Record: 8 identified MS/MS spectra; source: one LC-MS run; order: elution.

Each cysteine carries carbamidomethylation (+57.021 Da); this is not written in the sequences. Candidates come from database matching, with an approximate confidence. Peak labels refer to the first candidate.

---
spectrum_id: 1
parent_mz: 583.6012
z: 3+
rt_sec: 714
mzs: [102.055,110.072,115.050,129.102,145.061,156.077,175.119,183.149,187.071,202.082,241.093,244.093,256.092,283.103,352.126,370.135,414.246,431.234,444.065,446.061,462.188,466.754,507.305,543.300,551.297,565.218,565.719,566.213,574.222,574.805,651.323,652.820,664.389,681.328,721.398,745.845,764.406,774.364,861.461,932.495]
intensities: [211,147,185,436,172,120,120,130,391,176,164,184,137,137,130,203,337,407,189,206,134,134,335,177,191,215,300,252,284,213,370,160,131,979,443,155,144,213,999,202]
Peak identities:
y5+ 651.323
y6+ +L 764.406
y7+ +P 861.461
y7++ 431.234
y8+ +A 932.495
y8++ 466.754
y12++ 652.820
y13++ +G 681.328
y14++ +E 745.845
y15++ +G 774.364
b2+ +GG 115.050
b3+ +S 202.082
y1-H2O+ 129.102
b4-H2O+ 241.093
b5-H2O+ 370.135
int(GS) 145.061
int(GE) 187.071
int(GEG) 244.093
immonium E 102.055
Likeliest peptide: GGSGEGGGEEAPLSTCRK
Conf.: confident
Alternative assignments: n/a
Mods: only the fixed ones

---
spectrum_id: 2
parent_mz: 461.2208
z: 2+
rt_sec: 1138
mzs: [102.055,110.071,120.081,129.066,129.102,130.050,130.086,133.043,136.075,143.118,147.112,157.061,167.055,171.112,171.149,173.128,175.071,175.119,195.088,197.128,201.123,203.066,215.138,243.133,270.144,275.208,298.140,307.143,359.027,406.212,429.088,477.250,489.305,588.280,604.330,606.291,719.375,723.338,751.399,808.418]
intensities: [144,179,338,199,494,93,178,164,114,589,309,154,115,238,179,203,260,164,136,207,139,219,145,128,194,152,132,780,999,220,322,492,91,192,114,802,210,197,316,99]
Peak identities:
y1+ +K 147.112
y2+ +C 307.143
y3+ +V 406.212
y4+ +A 477.250
y5+ +E 606.291
y6+ +I 719.375
b2+ +N[Deamidated]S 203.066
y1-H2O+ 129.102
y1-NH3+ 130.086
y5-H2O+ 588.280
b3-H2O+ 298.140
a2+ 175.071
immonium E 102.055
immonium C(cam) 133.043
Likeliest peptide: N[Deamidated]SIEAVCK
Conf.: confident
Alternative assignments: n/a
Mods: deamidation on N1

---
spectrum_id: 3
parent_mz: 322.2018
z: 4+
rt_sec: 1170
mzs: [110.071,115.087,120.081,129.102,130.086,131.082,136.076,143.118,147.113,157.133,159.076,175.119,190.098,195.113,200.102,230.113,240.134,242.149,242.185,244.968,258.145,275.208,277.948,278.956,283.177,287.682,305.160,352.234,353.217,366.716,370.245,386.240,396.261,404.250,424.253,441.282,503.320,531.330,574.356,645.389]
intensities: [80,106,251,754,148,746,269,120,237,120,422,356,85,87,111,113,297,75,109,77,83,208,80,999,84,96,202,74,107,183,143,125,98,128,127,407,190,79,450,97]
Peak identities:
y1+ +K 147.113
y2+ +K 275.208
y3+ +E 404.250
y4+ +V 503.320
y5+ +A 574.356
y5++ 287.682
y6+ +A 645.389
y7++ +S 366.716
b2+ +KL 242.185
b3+ +Q 370.245
b4+ +A 441.282
y1-H2O+ 129.102
y1-NH3+ 130.086
y3-H2O+ 386.240
b3-H2O+ 352.234
b3-NH3+ 353.217
b4-NH3+ 424.253
int(SAA) 230.113
int(AAV) 242.149
Likeliest peptide: KLQALSAAVEKK
Conf.: confident
Alternative assignments: n/a
Mods: none

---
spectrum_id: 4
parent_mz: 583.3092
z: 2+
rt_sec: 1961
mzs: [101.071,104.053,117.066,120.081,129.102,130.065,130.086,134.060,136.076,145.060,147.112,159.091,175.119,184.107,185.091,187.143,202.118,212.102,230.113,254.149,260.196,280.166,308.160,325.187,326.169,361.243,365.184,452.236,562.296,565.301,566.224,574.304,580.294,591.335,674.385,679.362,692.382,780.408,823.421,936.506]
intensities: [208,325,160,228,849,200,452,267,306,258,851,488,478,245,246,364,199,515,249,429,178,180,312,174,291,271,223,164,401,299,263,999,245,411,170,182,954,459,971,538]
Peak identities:
y1+ +K 147.112
y2+ +L 260.196
y3+ +T 361.243
y5+ +TE 591.335
y6+ +T 692.382
y7+ +M 823.421
y8+ +I 936.506
b2+ +QT 230.113
y1-H2O+ 129.102
y1-NH3+ 130.086
b2-H2O+ 212.102
b3-H2O+ 325.187
b3-NH3+ 326.169
a1+ 101.071
a2+ 202.118
prec-H2O++ 574.304
immonium M 104.053
Likeliest peptide: QTIMTTETLK
Conf.: confident
Alternative assignments: n/a
Mods: none

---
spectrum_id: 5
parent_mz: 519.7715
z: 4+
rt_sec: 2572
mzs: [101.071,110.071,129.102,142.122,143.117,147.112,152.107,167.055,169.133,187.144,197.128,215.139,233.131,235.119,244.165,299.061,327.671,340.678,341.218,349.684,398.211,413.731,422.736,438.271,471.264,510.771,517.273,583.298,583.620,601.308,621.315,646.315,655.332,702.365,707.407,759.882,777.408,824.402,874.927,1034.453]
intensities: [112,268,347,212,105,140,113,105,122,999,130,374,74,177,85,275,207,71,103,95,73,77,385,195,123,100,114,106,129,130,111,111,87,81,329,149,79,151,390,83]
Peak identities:
y1+ +K 147.112
y4+ +NQQ 517.273
y5+ +E 646.315
y8+ +DCL 1034.453
y11++ +KLK 702.365
y12++ +D 759.882
y13++ +E 824.402
y14++ +T 874.927
y14+++ 583.620
y15+++ +L 621.315
b2+ +LT 215.139
b15+++ 601.308
y1-H2O+ 129.102
b2-H2O+ 197.128
b6-H2O+ 655.332
a2+ 187.144
immonium Q 101.071
Likeliest peptide: LTLTEDKLKDCLENQQK
Conf.: confident
Alternative assignments: n/a
Mods: only the fixed ones

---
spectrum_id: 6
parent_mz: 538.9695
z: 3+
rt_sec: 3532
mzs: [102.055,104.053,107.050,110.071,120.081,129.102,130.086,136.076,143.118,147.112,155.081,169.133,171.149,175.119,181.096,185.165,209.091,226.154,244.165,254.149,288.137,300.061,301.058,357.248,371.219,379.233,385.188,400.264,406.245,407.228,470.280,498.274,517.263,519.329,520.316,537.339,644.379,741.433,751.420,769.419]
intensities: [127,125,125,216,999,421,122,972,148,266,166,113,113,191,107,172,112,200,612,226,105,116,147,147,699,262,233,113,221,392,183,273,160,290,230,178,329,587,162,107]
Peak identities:
y1+ +K 147.112
y2+ +P 244.165
y3+ +L 357.248
y6+ +GVM 644.379
y7+ +P 741.433
y7++ 371.219
b5+ 537.339
y1-H2O+ 129.102
y1-NH3+ 130.086
y2-H2O+ 226.154
y4-H2O+ 470.280
b2-NH3+ 209.091
b4-H2O+ 406.245
b4-NH3+ 407.228
b5-H2O+ 519.329
b5-NH3+ 520.316
b7-H2O+ 769.419
int(PG) 155.081
int(PGV) 254.149
int(GVM) 288.137
int(PGVM) 385.188
int(PGVML) 498.274
immonium M 104.053
immonium Y 136.076
Likeliest peptide: QPVVIYSSPGVMLPK
Conf.: probable
Alternative assignments: n/a
Mods: none

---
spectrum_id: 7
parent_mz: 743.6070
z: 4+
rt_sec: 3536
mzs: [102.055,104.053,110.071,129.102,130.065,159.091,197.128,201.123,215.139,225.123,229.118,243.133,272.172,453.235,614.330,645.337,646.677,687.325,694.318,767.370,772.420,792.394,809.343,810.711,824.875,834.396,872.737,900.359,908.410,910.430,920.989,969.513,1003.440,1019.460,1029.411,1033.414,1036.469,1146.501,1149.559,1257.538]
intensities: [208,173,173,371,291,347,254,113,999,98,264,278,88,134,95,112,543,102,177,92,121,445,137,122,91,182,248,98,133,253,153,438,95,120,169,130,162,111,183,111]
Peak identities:
y4++ 225.123
y7+ +GGM 694.318
y8+ +D 809.343
y9+ +V 908.410
y10+ +Q 1036.469
y11+ +L 1149.559
y13++ +SH 687.325
y15++ +PL 792.394
y22+++ 810.711
y23+++ +A 834.396
y24+++ +D 872.737
y25+++ +L 910.430
b2+ +EI 243.133
y1-H2O+ 129.102
y10-NH3+ 1019.460
b4-H2O+ 453.235
b11-H2O+ 1257.538
a1+ 102.055
a2+ 215.139
int(LS) 201.123
int(LD) 229.118
immonium M 104.053
immonium H 110.071
Likeliest peptide: EILDAMNRDCGIPLSHLQVDGGMTSNK
Conf.: probable
Alternative assignments: n/a
Mods: only the fixed ones

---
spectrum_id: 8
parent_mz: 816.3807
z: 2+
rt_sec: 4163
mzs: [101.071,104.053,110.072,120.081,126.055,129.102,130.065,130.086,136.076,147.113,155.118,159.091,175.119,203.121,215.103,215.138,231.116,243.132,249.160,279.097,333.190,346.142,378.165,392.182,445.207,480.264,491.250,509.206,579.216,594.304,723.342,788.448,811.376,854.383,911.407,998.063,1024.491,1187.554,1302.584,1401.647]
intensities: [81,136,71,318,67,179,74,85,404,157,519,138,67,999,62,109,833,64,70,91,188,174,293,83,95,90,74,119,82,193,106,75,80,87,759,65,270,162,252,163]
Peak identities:
y1+ +K 147.113
y2+ +W 333.190
y3+ +F 480.264
y4+ +N 594.304
y5+ +E 723.342
y6+ +M 854.383
y7+ +G 911.407
y8+ +I 1024.491
y9+ +Y 1187.554
y10+ +D 1302.584
y11+ +V 1401.647
b2+ +VM 231.116
b4+ +VD 445.207
y1-H2O+ 129.102
y1-NH3+ 130.086
a2+ 203.121
int(VD) 215.103
int(DY) 279.097
int(MVD) 346.142
int(VDY) 378.165
int(DYI) 392.182
int(VDYI) 491.250
int(MVDY) 509.206
immonium M 104.053
immonium F 120.081
immonium Y 136.076
immonium W 159.091
Likeliest peptide: VMVDYIGMENFWK
Conf.: confident
Alternative assignments: n/a
Mods: none

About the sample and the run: The sample was sourced from Homo sapiens. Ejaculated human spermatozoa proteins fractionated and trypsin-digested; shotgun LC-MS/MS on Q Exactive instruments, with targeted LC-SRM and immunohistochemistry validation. Sample conditions: material: ejaculated spermatozoa. Protease for the digest: trypsin. The fragments were produced by HCD.